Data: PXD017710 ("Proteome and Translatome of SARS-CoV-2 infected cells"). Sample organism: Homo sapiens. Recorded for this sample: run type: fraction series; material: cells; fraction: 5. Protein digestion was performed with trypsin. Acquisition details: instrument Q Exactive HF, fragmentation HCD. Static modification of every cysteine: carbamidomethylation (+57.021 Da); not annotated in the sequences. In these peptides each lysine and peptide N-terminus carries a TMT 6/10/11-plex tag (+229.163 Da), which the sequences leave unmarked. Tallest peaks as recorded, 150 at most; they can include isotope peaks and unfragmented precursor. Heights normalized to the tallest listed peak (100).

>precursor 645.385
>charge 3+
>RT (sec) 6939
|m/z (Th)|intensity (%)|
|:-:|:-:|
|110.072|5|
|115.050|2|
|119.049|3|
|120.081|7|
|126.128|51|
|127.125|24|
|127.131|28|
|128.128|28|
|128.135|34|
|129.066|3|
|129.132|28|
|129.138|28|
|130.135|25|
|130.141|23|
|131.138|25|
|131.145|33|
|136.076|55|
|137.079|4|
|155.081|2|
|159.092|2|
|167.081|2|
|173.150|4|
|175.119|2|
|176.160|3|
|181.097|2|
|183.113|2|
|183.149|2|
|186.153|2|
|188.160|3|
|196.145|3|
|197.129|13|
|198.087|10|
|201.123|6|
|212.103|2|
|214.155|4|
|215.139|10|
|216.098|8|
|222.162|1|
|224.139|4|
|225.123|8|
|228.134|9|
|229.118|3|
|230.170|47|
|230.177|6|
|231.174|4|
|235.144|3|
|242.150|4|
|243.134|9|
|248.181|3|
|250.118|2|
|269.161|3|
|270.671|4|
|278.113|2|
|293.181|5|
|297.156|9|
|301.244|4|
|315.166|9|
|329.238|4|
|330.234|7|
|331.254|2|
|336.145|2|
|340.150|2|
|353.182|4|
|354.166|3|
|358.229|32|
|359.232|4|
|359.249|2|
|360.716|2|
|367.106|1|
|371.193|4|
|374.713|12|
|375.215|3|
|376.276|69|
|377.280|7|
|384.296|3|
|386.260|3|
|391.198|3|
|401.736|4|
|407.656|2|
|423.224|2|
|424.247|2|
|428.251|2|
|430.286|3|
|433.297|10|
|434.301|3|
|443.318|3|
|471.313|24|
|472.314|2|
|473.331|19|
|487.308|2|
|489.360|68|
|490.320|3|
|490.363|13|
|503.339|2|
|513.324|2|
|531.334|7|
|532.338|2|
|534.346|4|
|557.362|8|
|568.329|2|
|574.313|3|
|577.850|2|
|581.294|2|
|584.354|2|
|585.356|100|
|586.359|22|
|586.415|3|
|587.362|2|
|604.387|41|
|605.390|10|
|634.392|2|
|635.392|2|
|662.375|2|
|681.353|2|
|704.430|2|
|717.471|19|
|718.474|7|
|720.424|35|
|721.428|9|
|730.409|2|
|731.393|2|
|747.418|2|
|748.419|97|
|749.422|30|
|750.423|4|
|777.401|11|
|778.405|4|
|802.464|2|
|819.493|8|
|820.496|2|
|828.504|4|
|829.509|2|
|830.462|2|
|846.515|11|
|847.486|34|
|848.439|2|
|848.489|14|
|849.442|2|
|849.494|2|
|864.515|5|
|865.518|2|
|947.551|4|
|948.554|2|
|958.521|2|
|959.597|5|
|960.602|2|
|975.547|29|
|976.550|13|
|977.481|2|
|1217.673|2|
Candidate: QLNYVQLEIDIK (99%)
Modified residues: only the fixed ones | Molecular formula: C83[13C]8H150N18[15N]2O25 | Monoisotopic mass: 1933.1290 Da | Share of listed intensity explained: 81% | Bond coverage: 11 of 11 | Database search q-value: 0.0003 | Protein's organism: Homo sapiens | Neutral mass: 1933.133 Da | Stretches of unproven order: none
Fragment ions: 376.276 -> y1 | 489.360 -> y2 | 604.387 -> y3 | 717.471 -> y4 | 846.515 -> y5 | 959.597 -> y6 | 358.229 -> b1 | 471.313 -> b2 | 585.356 -> b3 | 748.419 -> b4 | 847.486 -> b5 | 975.547 -> b6 | 1217.673 -> b8 | 359.249 -> y1-NH3 | 828.504 -> y5-H2O | 568.329 -> b3-NH3 | 730.409 -> b4-H2O | 731.393 -> b4-NH3 | 830.462 -> b5-NH3 | 958.521 -> b6-NH3 | 330.234 -> a1 | 443.318 -> a2 | 557.362 -> a3 | 720.424 -> a4 | 819.493 -> a5 | 947.551 -> a6 | 201.123 -> int(ID-CO) | 214.155 -> int(QL-CO) | 215.139 -> int(LE-CO) | 225.123 -> int(LE-H2O) | 228.134 -> int(LN) | 229.118 -> int(ID) | 242.150 -> int(QL) | 243.134 -> int(LE) | 250.118 -> int(NY-CO) | 278.113 -> int(NY) | 353.182 -> int(QLE-H2O) | 371.193 -> int(QLE) | 391.198 -> int(LNY) | 136.076 -> imm Y | 230.170 -> whole tag | 126.128 -> reporter | 127.125 -> reporter | 127.131 -> reporter | 128.128 -> reporter | 128.135 -> reporter | 129.132 -> reporter | 129.138 -> reporter | 130.135 -> reporter | 130.141 -> reporter | 131.138 -> reporter | 131.145 -> reporter | 137.079 -> imm Y iso1 | 231.174 -> whole tag iso1 | 359.232 -> b1 iso1 | 377.280 -> y1 iso1 | 472.314 -> b2 iso1 | 490.363 -> y2 iso1 | 586.359 -> b3 iso1 | 587.362 -> b3 iso2 | 605.390 -> y3 iso1 | 718.474 -> y4 iso1 | 721.428 -> a4 iso1 | 749.422 -> b4 iso1 | 750.423 -> b4 iso2 | 820.496 -> a5 iso1 | 829.509 -> y5-H2O iso1 | 848.489 -> b5 iso1 | 849.494 -> b5 iso2 | 948.554 -> a6 iso1 | 960.602 -> y6 iso1 | 976.550 -> b6 iso1